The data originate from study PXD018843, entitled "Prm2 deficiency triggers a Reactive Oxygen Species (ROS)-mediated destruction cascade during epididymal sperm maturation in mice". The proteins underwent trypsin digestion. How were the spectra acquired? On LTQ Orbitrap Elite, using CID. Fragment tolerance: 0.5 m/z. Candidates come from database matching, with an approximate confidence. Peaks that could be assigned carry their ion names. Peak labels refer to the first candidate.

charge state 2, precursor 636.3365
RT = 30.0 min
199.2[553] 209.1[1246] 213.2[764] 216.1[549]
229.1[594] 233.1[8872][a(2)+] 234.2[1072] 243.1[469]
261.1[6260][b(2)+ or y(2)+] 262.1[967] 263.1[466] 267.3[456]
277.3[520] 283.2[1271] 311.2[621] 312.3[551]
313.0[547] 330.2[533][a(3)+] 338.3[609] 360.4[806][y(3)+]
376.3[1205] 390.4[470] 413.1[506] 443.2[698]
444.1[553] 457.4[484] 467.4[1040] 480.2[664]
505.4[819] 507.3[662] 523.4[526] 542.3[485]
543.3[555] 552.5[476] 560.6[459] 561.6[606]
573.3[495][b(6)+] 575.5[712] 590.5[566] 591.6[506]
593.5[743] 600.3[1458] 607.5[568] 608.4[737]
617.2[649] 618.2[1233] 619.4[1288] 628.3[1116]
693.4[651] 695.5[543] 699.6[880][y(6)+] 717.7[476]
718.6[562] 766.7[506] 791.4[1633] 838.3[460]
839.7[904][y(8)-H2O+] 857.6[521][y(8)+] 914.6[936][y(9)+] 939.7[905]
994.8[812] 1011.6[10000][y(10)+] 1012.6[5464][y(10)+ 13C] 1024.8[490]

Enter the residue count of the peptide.
12 residues long.

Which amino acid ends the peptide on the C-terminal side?
Lysine, symbol K.

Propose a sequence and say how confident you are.
YPPGGTPLEVNK (fairly high)

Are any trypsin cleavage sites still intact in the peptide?
Zero.

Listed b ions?
b6.

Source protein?
Isoform Polluks of Mitochondrial sheath formation-associated protein (Misfa, Q8C5Y2-2), residues 20 to 31.